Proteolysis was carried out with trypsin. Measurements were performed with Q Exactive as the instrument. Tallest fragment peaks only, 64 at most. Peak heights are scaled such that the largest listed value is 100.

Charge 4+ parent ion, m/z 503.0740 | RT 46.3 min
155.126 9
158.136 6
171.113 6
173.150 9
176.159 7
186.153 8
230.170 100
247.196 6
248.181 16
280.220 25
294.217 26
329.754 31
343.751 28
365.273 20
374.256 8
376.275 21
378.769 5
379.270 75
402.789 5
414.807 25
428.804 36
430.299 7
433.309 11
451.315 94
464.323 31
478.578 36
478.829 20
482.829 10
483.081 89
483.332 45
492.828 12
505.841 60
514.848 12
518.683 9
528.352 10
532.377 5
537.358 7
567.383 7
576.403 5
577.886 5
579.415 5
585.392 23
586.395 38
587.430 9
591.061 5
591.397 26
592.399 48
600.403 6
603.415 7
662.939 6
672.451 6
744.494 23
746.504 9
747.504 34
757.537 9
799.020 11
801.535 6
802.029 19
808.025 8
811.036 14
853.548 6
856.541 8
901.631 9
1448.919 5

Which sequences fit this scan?
(tmt)-K(tmt)VAVAT(ph)PAK(tmt)K(tmt) - secure, 99%

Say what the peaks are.
230.17,cleaved tag
451.32,y4++
379.27,b3++
505.84,b6-H3PO4++
478.58,precursor-H3PO4++++
428.80,b4++
464.32,b5++
343.75,b2++
294.22,b1++
376.28,y1
478.83,precursor-H3PO4++++ 13C
492.83,y5-H3PO4++
528.35,y6-H3PO4++
901.63,y4
757.54,b3
587.43,b1
662.94,y9-H3PO4++
577.89,y7-H3PO4++
402.79,y3++

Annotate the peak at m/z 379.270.
Ion b3++ is the peak at m/z 379.270: the first 3 residues (KVA), charge 2+.